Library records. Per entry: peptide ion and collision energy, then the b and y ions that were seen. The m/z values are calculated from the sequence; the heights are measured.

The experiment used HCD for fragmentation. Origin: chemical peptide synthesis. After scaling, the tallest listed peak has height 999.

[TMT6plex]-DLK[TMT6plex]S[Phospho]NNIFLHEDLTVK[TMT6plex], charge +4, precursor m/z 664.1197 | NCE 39
288.700 10 y3++
345.197 180 b1
376.276 999 y1
408.273 120 b3++
458.281 50 b2
475.344 679 y2
535.806 220 y7++
574.311 50 b10+++
576.392 869 y3
592.348 30 y8++
605.815 320 b6++
617.325 120 b11+++
655.668 170 b12+++
662.357 270 b7++
665.882 30 y9++
689.476 380 y4
735.892 250 b8++
770.427 40 y15+++
779.446 40 y11++
792.434 160 b9++
804.503 370 y5
933.545 250 y6
1070.604 70 y7

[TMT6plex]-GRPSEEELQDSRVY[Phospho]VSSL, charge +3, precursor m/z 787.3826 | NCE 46
132.102 539 y1
219.134 450 y2
222.150 150 b2++
270.676 70 b3++
287.192 100 b1
306.166 30 y3
314.192 50 b4++
378.714 250 b5++
443.235 460 b6++
443.293 160 b2
507.756 999 b7++
564.298 470 b8++
628.328 460 b9++
685.841 999 b10++
729.357 280 b11++
756.420 90 b5
807.408 110 b12++
885.463 100 b6
990.466 190 y8
1014.505 230 b7
1127.589 70 b8
1370.675 60 b10

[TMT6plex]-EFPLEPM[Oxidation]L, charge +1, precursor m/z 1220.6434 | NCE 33
279.137 40 y2
359.213 340 b1
376.190 260 y3
506.281 589 b2
603.334 140 b3
715.370 50 y6
716.418 340 b4
845.461 999 b5
862.438 30 y7
942.513 40 b6
1089.549 20 b7

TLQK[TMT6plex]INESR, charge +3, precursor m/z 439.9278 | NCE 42
175.119 559 y1
215.139 190 b2
262.151 999 y2
350.731 50 b4++
391.194 160 y3
488.293 400 y6++
505.237 470 y4
552.322 400 y7++
618.321 330 y5